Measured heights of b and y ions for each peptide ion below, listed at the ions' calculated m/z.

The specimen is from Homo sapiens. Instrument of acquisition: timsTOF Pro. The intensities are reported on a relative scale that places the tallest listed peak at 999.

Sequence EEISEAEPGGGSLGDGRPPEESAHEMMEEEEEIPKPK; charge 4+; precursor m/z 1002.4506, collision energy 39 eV
1) [244.17, 542] (y2)
2) [259.09, 999] (b2)
3) [372.18, 501] (b3)
4) [588.25, 347] (b5)
5) [659.29, 326] (b6)
6) [788.33, 322] (b7)
7) [1561.71, 277] (y29 2+)

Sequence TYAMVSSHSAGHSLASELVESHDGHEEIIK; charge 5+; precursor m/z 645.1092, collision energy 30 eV
1) [265.12, 311] (b2)
2) [582.79, 987] (y10 2+)
3) [647.31, 188] (y11 2+)
4) [753.38, 805] (y13 2+)
5) [794.36, 206] (b16 2+)
6) [817.90, 394] (y14 2+)
7) [825.45, 511] (y7)
8) [858.89, 570] (b17 2+)
9) [861.42, 999] (y15 2+)
10) [896.94, 570] (y16 2+)
11) [940.47, 564] (y8)

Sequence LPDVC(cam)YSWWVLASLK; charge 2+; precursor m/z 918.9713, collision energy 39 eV
1) [326.17, 974] (b3)
2) [425.24, 999] (b4)
3) [630.42, 691] (y6)
4) [748.33, 533] (b6)
5) [1412.70, 516] (y11)

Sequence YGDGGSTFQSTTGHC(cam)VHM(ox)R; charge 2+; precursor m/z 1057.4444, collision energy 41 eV
1) [558.28, 999] (y4)
2) [785.31, 566] (b8)
3) [855.37, 100] (y6)
4) [912.39, 710] (y7)
5) [1013.44, 266] (y8)